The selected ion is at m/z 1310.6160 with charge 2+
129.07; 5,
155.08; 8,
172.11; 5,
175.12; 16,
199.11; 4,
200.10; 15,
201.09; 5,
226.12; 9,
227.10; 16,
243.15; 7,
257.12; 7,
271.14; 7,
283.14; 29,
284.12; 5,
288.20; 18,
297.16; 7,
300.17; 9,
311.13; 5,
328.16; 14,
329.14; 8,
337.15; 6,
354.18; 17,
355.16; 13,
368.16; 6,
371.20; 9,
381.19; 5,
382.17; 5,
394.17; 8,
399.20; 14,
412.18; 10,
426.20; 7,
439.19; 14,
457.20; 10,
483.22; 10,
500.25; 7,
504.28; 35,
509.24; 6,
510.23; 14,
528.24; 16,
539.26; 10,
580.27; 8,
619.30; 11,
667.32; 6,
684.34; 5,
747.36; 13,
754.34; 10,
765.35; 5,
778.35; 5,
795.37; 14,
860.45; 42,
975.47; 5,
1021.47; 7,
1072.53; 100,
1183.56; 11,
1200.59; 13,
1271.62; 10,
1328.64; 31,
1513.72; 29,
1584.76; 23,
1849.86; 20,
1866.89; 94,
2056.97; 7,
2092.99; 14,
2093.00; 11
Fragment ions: 175.12 y1 +R | 288.20 y2 +L | 504.28 y4 +SE | 619.30 y5 +D | 747.36 y6 +Q | 860.45 y7 +L | 975.47 y8 +D | 1072.53 y9 +P | 1200.59 y10 +Q | 1271.62 y11 +A | 1328.64 y12 +G | 1513.72 y14 +GQ | 1584.76 y15 +A | 1866.89 y18 +PGQ | 2092.99 y20 +PE | 129.07 b2 +AG | 200.10 b3 +A | 271.14 b4 +A | 328.16 b5 +G | 399.20 b6 +A | 528.24 b7 +E | 754.34 b9 +PE | 1183.56 y10-NH3 | 1849.86 y18-NH3 | 381.19 b6-H2O | 510.23 b7-H2O | 172.11 a3 | 243.15 a4 | 300.17 a5 | 371.20 a6 | 500.25 a7 | 155.08 int(PG) | 199.11 int(EP-CO) | 201.09 int(AE) | 226.12 int(QP) | 227.10 int(EP) | 257.12 int(GQA) | 283.14 int(PGQ) | 297.16 int(AQP) | 329.14 int(AGAE) | 354.18 int(PGQA) | 412.18 int(EPGQ) | 509.24 int(PEPGQ) | 539.26 int(PGQAGQ) | 580.27 int(PEPGQA)
Peptide call: AGAAGAEPEPGQAGQGAQPDLQDSELR
Reliability: 99%
PTMs: none; Monoisotopic mass: 2619.2161 Da; Precursor error: +0.5 ppm; Share of listed intensity explained: 84%; Measured neutral mass: 2619.217 Da; Order not shown by the fragments: A1-G2, P8-E9, P10-Q12, G14-Q15, S24-E25

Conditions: Species listed for the study: Spodoptera frugiperda and Trichoplusia ni. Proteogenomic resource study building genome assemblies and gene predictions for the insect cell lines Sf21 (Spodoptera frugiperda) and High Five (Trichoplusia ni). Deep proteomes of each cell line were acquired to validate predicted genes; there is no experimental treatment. Conditions of this sample: strain: Sf21; material: cells; extract: tryptic peptides, high pH reversed-phase prefractionated; method: MaxQuant Andromeda peak list, HCD FTMS. Protease used: trypsin. Charge deconvolution was applied to those fragments whose charge was readable.